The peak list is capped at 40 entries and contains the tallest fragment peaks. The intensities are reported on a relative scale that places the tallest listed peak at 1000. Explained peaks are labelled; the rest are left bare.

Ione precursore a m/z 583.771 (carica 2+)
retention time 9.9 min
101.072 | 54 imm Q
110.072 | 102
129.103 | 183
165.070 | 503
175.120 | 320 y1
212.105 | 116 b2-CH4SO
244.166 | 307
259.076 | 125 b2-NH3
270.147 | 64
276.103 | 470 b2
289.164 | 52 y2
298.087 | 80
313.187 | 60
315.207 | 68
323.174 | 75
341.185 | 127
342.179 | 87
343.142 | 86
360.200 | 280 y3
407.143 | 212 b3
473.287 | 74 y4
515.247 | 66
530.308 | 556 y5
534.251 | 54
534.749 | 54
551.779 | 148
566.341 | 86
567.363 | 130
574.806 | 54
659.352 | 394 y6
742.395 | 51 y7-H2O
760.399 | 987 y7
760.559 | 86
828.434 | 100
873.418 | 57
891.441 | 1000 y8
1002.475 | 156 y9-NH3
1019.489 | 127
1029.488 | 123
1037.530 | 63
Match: M(ox)QMTEGIANR
Chance of being right: 99%
Lower-ranked matches: none in contention
Modifications: oxidation on M1; Chemical formula: C45H79N15O17S2; Calculated monoisotopic mass: 1165.5220 Da; Explained intensity: 63%; Bond coverage: 8 of 9; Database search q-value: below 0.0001; Source protein: Methyl-accepting chemotaxis protein (MCP) signalling domain (DEACI_0168, A0A8S0Y064); Taxon: Acididesulfobacillus acetoxydans

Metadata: Derived from Acididesulfobacillus acetoxydans. The digest was prepared with trypsin. Setup: Orbitrap Exploris 480, HCD.